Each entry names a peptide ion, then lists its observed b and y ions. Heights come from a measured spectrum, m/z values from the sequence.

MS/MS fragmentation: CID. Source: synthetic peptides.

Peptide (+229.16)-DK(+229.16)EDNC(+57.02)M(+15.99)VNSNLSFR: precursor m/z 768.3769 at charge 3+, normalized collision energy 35
	345.20		9.1 "b1"
	416.25		9.1 "b3 2+"
	473.77		100.0 "b4 2+"
	530.79		9.1 "b5 2+"
	610.80		18.2 "b6 2+"
	684.32		18.2 "b7 2+"
	702.46		9.1 "b2"
	723.38		18.2 "y6"
	733.85		9.1 "b8 2+"
	736.82		18.2 "y12 2+"
	837.42		18.2 "y7"
	936.49		9.1 "y8"
	947.96		18.2 "b12 2+"
	1357.60		27.3 "y11"

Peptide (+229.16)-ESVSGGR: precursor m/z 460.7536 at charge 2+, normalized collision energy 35
	175.12		43.2 "y1"
	188.60		4.2 "y4 2+"
	232.14		6.3 "y2"
	238.13		4.2 "y5 2+"
	289.16		9.5 "y3"
	359.21		83.2 "b1"
	376.19		40.0 "y4"
	446.24		77.9 "b2"
	475.26		17.9 "y5"
	545.31		73.7 "b3"
	562.29		100.0 "y6"
	632.35		83.2 "b4"
	689.37		44.2 "b5"
	746.39		77.9 "b6"

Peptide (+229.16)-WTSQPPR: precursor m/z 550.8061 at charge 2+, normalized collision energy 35
	175.12		7.0 "y1"
	272.17		2.0 "y2"
	369.22		23.0 "y3"
	416.25		26.0 "b1"
	497.28		7.0 "y4"
	517.30		14.0 "b2"
	584.32		16.0 "y5"
	604.33		17.0 "b3"
	685.36		57.0 "y6"
	732.39		100.0 "b4"
	829.44		5.0 "b5"
	926.49		6.0 "b6"

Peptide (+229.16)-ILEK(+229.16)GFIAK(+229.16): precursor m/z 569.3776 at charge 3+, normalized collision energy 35
	188.64		3.0 "y1 2+"
	343.25		22.0 "b1"
	376.28		16.0 "y1"
	447.31		35.0 "y2"
	456.34		18.0 "b2"
	471.82		28.0 "b4 2+"
	500.33		26.0 "b5 2+"
	561.38		35.0 "y6 2+"
	573.87		24.0 "b6 2+"
	585.38		20.0 "b3"
	625.90		29.0 "y7 2+"
	630.41		44.0 "b7 2+"
	665.93		12.0 "b8 2+"
	682.44		100.0 "y8 2+"
	707.47		8.0 "y4"
	764.49		20.0 "y5"
	1146.73		1.0 "b6"
	1259.81		2.0 "b7"

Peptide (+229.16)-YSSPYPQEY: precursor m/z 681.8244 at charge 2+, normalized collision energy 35
	311.12		2.0 "y2"
	393.23		1.0 "b1"
	480.27		2.0 "b2"
	536.24		69.0 "y4"
	567.30		8.0 "b3"
	664.35		5.0 "b4"
	796.35		7.0 "y6"
	827.41		100.0 "b5"
	883.38		2.0 "y7"
	924.47		1.0 "b6"
	1052.53		9.0 "b7"
	1181.57		2.0 "b8"

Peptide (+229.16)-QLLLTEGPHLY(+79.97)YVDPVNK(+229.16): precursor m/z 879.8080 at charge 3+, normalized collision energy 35
	358.23		3.0 "b1"
	376.28		16.0 "y1"
	471.31		6.0 "b2"
	490.32		8.0 "y2"
	532.30		1.0 "y7 2+"
	584.40		8.0 "b3"
	589.39		2.0 "y3"
	609.86		26.0 "b9 2+"
	653.82		1.0 "y8 2+"
	666.40		16.0 "b10 2+"
	686.44		92.0 "y4"
	697.48		9.0 "b4"
	710.36		2.0 "y9 2+"
	778.89		9.0 "y10 2+"
	787.91		26.0 "b11 2+"
	798.53		8.0 "b5"
	801.47		23.0 "y5"
	827.42		10.0 "y11 2+"
	855.93		25.0 "y12 2+"
	869.44		11.0 "b12 2+"
	900.54		8.0 "y6"
	918.98		15.0 "b13 2+"
	920.45		2.0 "y13 2+"
	927.57		27.0 "b6"
	970.97		3.0 "y14 2+"
	976.49		100.0 "b14 2+"
	984.59		10.0 "b7"
	1025.02		9.0 "b15 2+"
	1027.51		3.0 "y15 2+"
	1063.60		11.0 "y7"
	1074.55		4.0 "b16 2+"
	1081.65		2.0 "b8"
	1084.06		2.0 "y16 2+"
	1131.57		3.0 "b17 2+"
	1140.60		5.0 "y17 2+"
	1218.70		4.0 "b9"
	1306.63		9.0 "y8"
	1419.71		4.0 "y9"

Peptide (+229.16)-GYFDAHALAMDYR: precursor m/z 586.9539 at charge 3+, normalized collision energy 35
	175.12		1.0 "y1"
	338.18		57.0 "y2"
	453.21		2.0 "y3"
	460.73		15.0 "b6 2+"
	488.74		3.0 "y8 2+"
	496.25		35.0 "b7 2+"
	524.26		26.0 "y9 2+"
	552.79		14.0 "b8 2+"
	653.83		2.0 "b10 2+"
	655.29		8.0 "y5"
	711.34		100.0 "b11 2+"
	712.35		45.0 "b4"
	768.37		11.0 "y6"
	783.39		10.0 "b5"
	839.41		10.0 "y7"
	920.45		2.0 "b6"

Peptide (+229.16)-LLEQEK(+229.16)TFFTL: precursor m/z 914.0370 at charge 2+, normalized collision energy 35
	343.25		16.9 "b1"
	456.34		14.1 "b2"
	557.82		2.8 "y7 2+"
	585.38		22.5 "b3"
	600.37		25.3 "b6 2+"
	650.90		45.1 "b7 2+"
	686.37		1.4 "y9 2+"
	713.44		9.9 "b4"
	724.43		100.0 "b8 2+"
	842.48		16.9 "b5"
	985.59		12.7 "y6"
	1114.63		7.0 "y7"
	1199.74		4.2 "b6"
	1242.69		8.5 "y8"
	1371.74		5.6 "y9"
	1484.82		4.2 "y10"

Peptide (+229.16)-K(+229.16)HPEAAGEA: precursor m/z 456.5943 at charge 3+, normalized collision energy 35
	276.12		2.5 "y3"
	347.16		2.5 "y4"
	362.75		25.0 "b2 2+"
	418.19		55.0 "y5"
	475.79		15.0 "b4 2+"
	511.31		27.5 "b5 2+"
	547.24		72.5 "y6"
	575.34		35.0 "b7 2+"
	639.86		100.0 "b8 2+"
	644.29		7.5 "y7"

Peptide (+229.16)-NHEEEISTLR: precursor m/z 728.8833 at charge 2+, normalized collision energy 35
	288.20		7.0 "y2"
	344.21		43.0 "b1"
	389.25		6.0 "y3"
	434.70		62.0 "b5 2+"
	476.28		20.0 "y4"
	481.27		38.0 "b2"
	488.75		1.0 "y8 2+"
	491.25		46.0 "b6 2+"
	534.76		10.0 "b7 2+"
	557.28		15.0 "y9 2+"
	585.29		9.0 "b8 2+"
	589.37		100.0 "y5"
	610.31		53.0 "b3"
	641.83		14.0 "b9 2+"
	718.41		38.0 "y6"
	739.36		37.0 "b4"
	847.45		60.0 "y7"
	868.40		95.0 "b5"
	976.49		46.0 "y8"
	981.48		39.0 "b6"
	1068.52		11.0 "b7"
	1113.55		57.0 "y9"
	1169.56		7.0 "b8"
	1282.65		23.0 "b9"